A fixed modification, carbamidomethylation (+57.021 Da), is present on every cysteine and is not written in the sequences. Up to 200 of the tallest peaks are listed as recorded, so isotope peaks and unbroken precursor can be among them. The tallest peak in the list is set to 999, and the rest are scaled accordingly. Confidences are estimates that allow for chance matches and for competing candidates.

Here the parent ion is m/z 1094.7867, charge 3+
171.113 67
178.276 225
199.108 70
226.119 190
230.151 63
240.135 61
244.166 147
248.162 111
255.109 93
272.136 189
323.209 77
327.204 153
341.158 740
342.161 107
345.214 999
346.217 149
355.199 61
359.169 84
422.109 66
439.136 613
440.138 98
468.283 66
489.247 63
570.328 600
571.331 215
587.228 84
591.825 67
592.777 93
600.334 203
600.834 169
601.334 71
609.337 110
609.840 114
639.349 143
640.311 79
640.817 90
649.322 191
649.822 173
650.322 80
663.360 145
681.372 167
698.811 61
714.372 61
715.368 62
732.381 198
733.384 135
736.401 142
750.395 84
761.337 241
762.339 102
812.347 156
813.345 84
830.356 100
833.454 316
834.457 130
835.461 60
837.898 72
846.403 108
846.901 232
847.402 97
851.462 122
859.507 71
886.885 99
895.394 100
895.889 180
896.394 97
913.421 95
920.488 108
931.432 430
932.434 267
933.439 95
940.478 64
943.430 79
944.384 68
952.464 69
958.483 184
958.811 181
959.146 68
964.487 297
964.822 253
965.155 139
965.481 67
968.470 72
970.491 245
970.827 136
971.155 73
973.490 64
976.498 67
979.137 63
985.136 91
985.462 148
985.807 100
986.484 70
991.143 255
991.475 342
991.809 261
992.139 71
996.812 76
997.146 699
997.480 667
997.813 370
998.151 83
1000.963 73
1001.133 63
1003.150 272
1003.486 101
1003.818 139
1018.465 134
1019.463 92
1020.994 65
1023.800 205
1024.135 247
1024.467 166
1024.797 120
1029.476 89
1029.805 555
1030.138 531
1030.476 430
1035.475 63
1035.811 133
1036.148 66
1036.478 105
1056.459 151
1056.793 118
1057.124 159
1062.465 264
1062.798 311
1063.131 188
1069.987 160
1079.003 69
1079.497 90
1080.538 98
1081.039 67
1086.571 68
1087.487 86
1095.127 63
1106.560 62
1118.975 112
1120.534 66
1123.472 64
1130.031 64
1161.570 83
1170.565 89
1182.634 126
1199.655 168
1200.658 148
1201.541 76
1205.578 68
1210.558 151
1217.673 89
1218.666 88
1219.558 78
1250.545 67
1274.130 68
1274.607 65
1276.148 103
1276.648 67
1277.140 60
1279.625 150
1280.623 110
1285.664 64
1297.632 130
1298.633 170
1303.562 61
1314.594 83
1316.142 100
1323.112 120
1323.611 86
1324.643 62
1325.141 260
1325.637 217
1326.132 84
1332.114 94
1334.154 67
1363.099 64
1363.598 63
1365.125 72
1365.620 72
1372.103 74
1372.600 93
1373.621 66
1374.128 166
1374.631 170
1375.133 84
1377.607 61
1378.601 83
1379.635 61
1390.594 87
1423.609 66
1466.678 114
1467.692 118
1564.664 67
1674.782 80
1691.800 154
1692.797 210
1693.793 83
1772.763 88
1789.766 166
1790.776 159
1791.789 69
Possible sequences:
1) DRS(ph)PPKS(ph)PEKLPQSSSSES(ph)SPPS(ph)PQPTK	0.50
2) DRS(ph)PPKS(ph)PEKLPQSSSS(ph)ESSPPS(ph)PQPTK	0.15
3) DRS(ph)PPKS(ph)PEKLPQSSS(ph)SESSPPS(ph)PQPTK	0.10
4) DRS(ph)PPKS(ph)PEKLPQSS(ph)SSESSPPS(ph)PQPTK	0.10
Too few site-determining ions to place the modification firmly.
Observed mass: 3281.338 Da
Peak labels (first sequence): y3 (345.214) | b3-98 (341.158) | b3 (439.136) | y5 (570.328) | y8 (931.432) | y8-98 (833.454) | y8 isotope (932.434) | b6 (761.337) | y5 isotope (571.331) | b11-98(2+) (649.322) | internal PQ (226.119) | b2 (272.136) | y17-98(2+) isotope (895.889) | b11-98(2+) isotope (649.822) | b11-98 isotope (1298.633) | y25-98(2+) 2nd isotope (1374.631) | y25-98(2+) isotope (1374.128) | y17-98 (1789.766) | y17-98 isotope (1790.776) | y3-18 (327.204) | b9-98 (1056.459) | y3 isotope (346.217) | b6-98 (663.360) | y6-98 (639.349) | y7-98 (736.401) | y9 (1018.465) | y8-98 isotope (834.457) | b11-98 (1297.632) | y2 (248.162) | y9-98 (920.488) | b3-98 isotope (342.161) | b6 isotope (762.339) | y17-98(2+) (895.394) | b7-98 (830.356) | b3 isotope (440.138) | y17-98(2+) 2nd isotope (896.394) | y8 2nd isotope (933.439) | y8-18 (913.421) | b2-17 (255.109) | b10-98(2+) (592.777) | y9 isotope (1019.463) | y13-98 (1390.594) | y10-98 (1087.487) | y25-98(2+) 3rd isotope (1375.133) | internal PPS(ph)PQ (587.228) | b11-18 isotope (1378.601) | b11-98(2+) 2nd isotope (650.322) | internal PPK (323.209) | internal PT (199.108) | y17-98 2nd isotope (1791.789) | y17(2+) (944.384) | y15-98 (1564.664) | internal PT-28 (171.113) | internal PEKL (468.283) | b3-17 (422.109) | y25-98(2+) (1373.621) | y2-18 (230.151) | y12-98 (1303.562) | internal PEK (355.199) | b11-18 (1377.607) | y8-98 2nd isotope (835.461)

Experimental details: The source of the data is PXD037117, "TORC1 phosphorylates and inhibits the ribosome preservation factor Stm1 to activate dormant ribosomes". Organisms in this study: Saccharomyces cerevisiae and Homo sapiens. Sample details: extract: phosphopeptides (Fe(III)-IMAC enrichment). The mass spectrometer was Orbitrap Fusion Lumos.